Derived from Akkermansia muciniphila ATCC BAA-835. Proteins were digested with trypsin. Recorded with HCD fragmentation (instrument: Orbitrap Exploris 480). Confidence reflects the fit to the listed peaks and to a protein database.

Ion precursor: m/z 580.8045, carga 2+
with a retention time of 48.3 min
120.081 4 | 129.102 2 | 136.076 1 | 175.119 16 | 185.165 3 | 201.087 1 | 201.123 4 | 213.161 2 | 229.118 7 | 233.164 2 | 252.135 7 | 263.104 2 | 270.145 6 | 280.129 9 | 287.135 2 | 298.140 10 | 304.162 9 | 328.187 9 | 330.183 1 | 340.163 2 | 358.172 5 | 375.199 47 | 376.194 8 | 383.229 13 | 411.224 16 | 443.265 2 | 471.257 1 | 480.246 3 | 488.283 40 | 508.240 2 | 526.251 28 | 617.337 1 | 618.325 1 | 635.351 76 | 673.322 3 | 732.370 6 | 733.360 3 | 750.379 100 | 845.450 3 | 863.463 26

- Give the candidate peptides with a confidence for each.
  [Gln->pyro-Glu]-QSVLDFIAER
Confidence: very strong
Alternatives: none found

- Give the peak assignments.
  {"120.08": "immonium F", "175.12": "y_1", "185.17": "int VL-CO", "201.09": "int AE", "201.12": "int LD-CO", "213.16": "int VL", "229.12": "int LD", "263.10": "int DF", "270.15": "a_3", "280.13": "b_3-H2O", "287.14": "y_2-NH3", "298.14": "b_3", "304.16": "y_2", "328.19": "int VLD", "358.17": "y_3-NH3", "375.20": "y_3", "383.23": "a_4", "411.22": "b_4", "471.26": "y_4-NH3", "488.28": "y_4", "508.24": "b_5-H2O", "526.25": "b_5", "617.34": "y_5-H2O", "618.33": "y_5-NH3", "635.35": "y_5", "673.32": "b_6", "732.37": "y_6-H2O", "750.38": "y_6", "845.45": "y_7-H2O", "863.46": "y_7"}

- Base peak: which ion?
  The signal at m/z 750.379 corresponds to y_6, namely the last 6 residues (DFIAER), charge 1+.

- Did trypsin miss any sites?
  Zero missed sites.